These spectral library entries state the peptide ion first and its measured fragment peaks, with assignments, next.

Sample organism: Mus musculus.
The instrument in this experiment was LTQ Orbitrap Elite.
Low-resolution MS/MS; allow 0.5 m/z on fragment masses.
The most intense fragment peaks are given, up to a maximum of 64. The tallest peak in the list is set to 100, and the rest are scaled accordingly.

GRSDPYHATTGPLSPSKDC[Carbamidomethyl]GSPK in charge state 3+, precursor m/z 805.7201
406.4 / 11
407.4 / 22 "b7++"
416.2 / 99 "b4+"
417.2 / 11 "b4+ iso1"
436.4 / 24
443.4 / 13
470.5 / 9
526.1 / 27
529.7 / 29
534.6 / 11
548.2 / 26 "y5+"
549.2 / 12 "y5+ iso1"
563.4 / 18 "b11-H2O++"
564.3 / 9
572.3 / 9 "b11++"
573.9 / 16
611.9 / 16 "b12-H2O++"
637.1 / 29 "y12++"
655.2 / 10
663.4 / 11 "y6+"
668.4 / 15 "b13-H2O++"
676.4 / 15 "b6+"
677.4 / 39 "b13++"
706.9 / 15 "y14-H2O++"
710.8 / 11
712.1 / 49 "b14-H2O++"
713.3 / 19
721.0 / 51 "b14++"
727.3 / 17
753.6 / 11
766.4 / 19 "y15++"
769.6 / 10 "b15++"
778.9 / 12
783.6 / 10
784.9 / 19
787.5 / 12
788.6 / 46
791.0 / 10
792.7 / 16
793.8 / 50
796.9 / 16
813.3 / 16 "b16++ or b7+"
926.7 / 16
934.6 / 32 "b18++"
935.3 / 25
957.5 / 14 "y9-H2O+ or a9+"
975.5 / 74 "y9+"
976.6 / 23 "y9+ iso1"
992.2 / 15
1000.7 / 100 "y19++"
1001.6 / 52
1008.2 / 34
1062.6 / 21 "y10+"
1063.7 / 10 "y10+ iso1"
1077.5 / 12
1078.1 / 16
1086.6 / 21 "b10+ or b21++"
1087.8 / 15
1143.4 / 15 "b11+"
1272.8 / 12 "y12+"
1273.8 / 18
1330.8 / 11
1430.7 / 11 "y14+"
1532.8 / 11
Chance of being right: 0.99

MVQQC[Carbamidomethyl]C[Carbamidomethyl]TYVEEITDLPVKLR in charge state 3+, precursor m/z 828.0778
612.5 / 10 "y5+"
657.0 / 14 "y11++"
666.3 / 14
706.7 / 13 "y12++"
720.2 / 13
725.7 / 12 "y6+"
734.8 / 10
735.4 / 18
745.8 / 82
751.5 / 48 "y18+++"
762.9 / 9
772.8 / 12
776.4 / 10
778.9 / 13
784.5 / 19
785.4 / 9
787.7 / 18
788.6 / 10
789.7 / 15
791.3 / 9
792.1 / 16
795.3 / 14
800.0 / 12
807.8 / 11
809.5 / 9
810.3 / 9
811.6 / 11
812.7 / 20
816.0 / 22
818.1 / 14
818.8 / 15
838.5 / 9 "y14++"
840.5 / 13 "y7+"
869.3 / 9
873.5 / 10
897.3 / 14
912.7 / 9
914.8 / 9
918.7 / 34 "y15++"
925.2 / 12
932.0 / 13
935.7 / 9
941.9 / 10
943.0 / 21
943.9 / 21
947.1 / 22
951.8 / 9
965.2 / 17
987.1 / 12
989.4 / 10
993.9 / 11
998.8 / 69 "y16++"
1017.1 / 10
1037.7 / 9
1045.7 / 56
1054.2 / 41
1062.8 / 100 "y17++"
1070.6 / 9
1101.5 / 26
1102.4 / 22
1118.1 / 21
1118.9 / 17
1127.1 / 41
1175.8 / 11
Chance of being right: 0.99

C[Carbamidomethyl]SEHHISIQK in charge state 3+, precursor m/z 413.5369
129.1 / 12
130.1 / 8
147.1 / 13 "y1+"
175.2 / 13
222.8 / 29
240.1 / 9
248.1 / 8 "b2+"
294.7 / 13 "y5++"
312.2 / 10
317.4 / 20
326.3 / 26 "b5++"
356.6 / 7
359.2 / 8 "b3-H2O+"
360.2 / 13
363.4 / 73 "y6++"
368.8 / 30
369.6 / 9
374.0 / 19
375.6 / 17
377.4 / 52
381.2 / 8
382.7 / 22 "b6++"
383.4 / 12
388.3 / 18 "y3+"
390.5 / 8
391.7 / 11
395.3 / 10
395.9 / 13
396.5 / 34
402.0 / 100
403.6 / 8
404.3 / 38
405.0 / 12
407.8 / 96 "prec-H2O+++"
417.7 / 10
426.3 / 11 "b7++"
427.3 / 18
432.0 / 51 "y7++"
465.5 / 10
468.5 / 8
474.1 / 28
475.3 / 75 "y4+"
476.4 / 17 "y4+ iso1"
483.0 / 20 "b8++"
487.5 / 35
491.4 / 16
496.3 / 29 "y8++"
497.1 / 10
514.3 / 27 "b4+"
530.8 / 8 "y9-H2O++"
537.7 / 11
538.5 / 39
540.0 / 46 "y9++"
541.4 / 12
545.0 / 7
547.1 / 71 "b9++"
556.1 / 25
588.4 / 35 "y5+"
589.4 / 8 "y5+ iso1"
599.3 / 9
634.3 / 18
650.4 / 10
651.3 / 27 "b5+"
652.5 / 7 "b5+ iso1"
Chance of being right: 0.99